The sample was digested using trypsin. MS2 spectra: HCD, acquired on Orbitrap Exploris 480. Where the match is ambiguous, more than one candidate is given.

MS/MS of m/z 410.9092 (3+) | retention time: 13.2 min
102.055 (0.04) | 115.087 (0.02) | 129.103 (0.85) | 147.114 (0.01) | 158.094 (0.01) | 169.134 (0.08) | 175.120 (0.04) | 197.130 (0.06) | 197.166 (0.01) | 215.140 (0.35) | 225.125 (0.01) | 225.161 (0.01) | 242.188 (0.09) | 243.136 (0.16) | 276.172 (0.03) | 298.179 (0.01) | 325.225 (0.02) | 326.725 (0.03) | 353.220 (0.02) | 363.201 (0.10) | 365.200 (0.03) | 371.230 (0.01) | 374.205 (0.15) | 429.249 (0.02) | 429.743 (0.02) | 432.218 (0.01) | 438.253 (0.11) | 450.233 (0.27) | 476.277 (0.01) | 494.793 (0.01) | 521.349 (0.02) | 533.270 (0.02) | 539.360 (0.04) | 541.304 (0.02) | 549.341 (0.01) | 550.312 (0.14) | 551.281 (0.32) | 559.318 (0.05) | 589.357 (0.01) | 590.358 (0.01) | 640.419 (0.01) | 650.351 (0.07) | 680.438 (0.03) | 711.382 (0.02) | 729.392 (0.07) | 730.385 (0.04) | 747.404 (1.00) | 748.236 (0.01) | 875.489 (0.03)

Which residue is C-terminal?
That is arginine (R).

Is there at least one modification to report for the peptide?
No reportable modification.

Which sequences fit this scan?
LELKPVTSSTR (confidence 0.99)

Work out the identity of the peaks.
y1+ 175.120 | y2+ 276.172 | y3+ 363.201 | y4+ 450.233 | y5+ 551.281 | y6+ 650.351 | y7+ 747.404 | y7++ 374.205 | y8++ 438.253 | y9++ 494.793 | y10++ 559.318 | b2+ 243.136 | b6+ 680.438 | y1-NH3+ 158.094 | y4-H2O+ 432.218 | y5-H2O+ 533.270 | y7-H2O+ 729.392 | y7-H2O++ 365.200 | y8-H2O++ 429.249 | y8-NH3++ 429.743 | y10-H2O++ 550.312 | b2-H2O+ 225.125 | a2+ 215.140 | internal PV-CO 169.134 | internal PV 197.130 | internal LK 242.188 | internal PVT 298.179 | internal KPV 325.225 | internal ELK-H2O 353.220 | internal ELK 371.230 | E immonium 102.055

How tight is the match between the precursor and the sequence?
The computed m/z is 410.9066; the error is therefore +6.3 ppm.